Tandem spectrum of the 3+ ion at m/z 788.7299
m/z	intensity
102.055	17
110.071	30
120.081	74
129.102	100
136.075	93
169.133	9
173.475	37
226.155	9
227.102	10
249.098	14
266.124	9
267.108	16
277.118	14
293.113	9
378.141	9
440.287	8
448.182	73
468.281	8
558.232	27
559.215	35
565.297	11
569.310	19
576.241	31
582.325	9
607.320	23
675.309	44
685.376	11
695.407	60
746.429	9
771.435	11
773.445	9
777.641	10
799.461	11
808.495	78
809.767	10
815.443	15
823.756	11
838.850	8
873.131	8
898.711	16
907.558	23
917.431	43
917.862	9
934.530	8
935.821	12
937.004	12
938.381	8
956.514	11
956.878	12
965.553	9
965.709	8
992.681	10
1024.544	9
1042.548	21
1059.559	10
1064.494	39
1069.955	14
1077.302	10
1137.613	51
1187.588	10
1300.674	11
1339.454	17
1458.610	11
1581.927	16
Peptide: LPKEINLVDDYFELVQHEY
How sure: 0.98
Lower-ranked matches: none found
Elemental formula: C110H162N24O34
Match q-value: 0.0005
Protein match: Tumor necrosis factor alpha-induced protein 3 (TNFAIP3, P21580)
Residues: 335-353
Marked peaks: y3 = 448.18; y4 = 576.24; y5 = 675.31; y7 = 917.43; y8 = 1064.49; b4 = 468.28; b6 = 695.41; b7 = 808.50; b8 = 907.56; b10 = 1137.61; b10^2+ = 569.31; b11 = 1300.67; y2-H2O = 293.11; y4-H2O = 558.23; y4-NH3 = 559.22; a4 = 440.29; PK internal = 226.16; HE-H2O internal = 249.10; QH internal = 266.12; HE internal = 267.11; FE internal = 277.12; PKEIN internal = 582.33; immonium E = 102.06; immonium H = 110.07; immonium F = 120.08; immonium Y = 136.08

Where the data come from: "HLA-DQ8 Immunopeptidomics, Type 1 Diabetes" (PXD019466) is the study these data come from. The sample comes from Homo sapiens. Sample conditions: material: B lymphoblastoid cells (EBV-transformed), HLA-DQ8 immunopurified peptides; extract: anti-HLA-DQ immunoaffinity, acid elution. The spectra come from peptides that were not subjected to protease digestion. Mass spectrometer used: Orbitrap Fusion.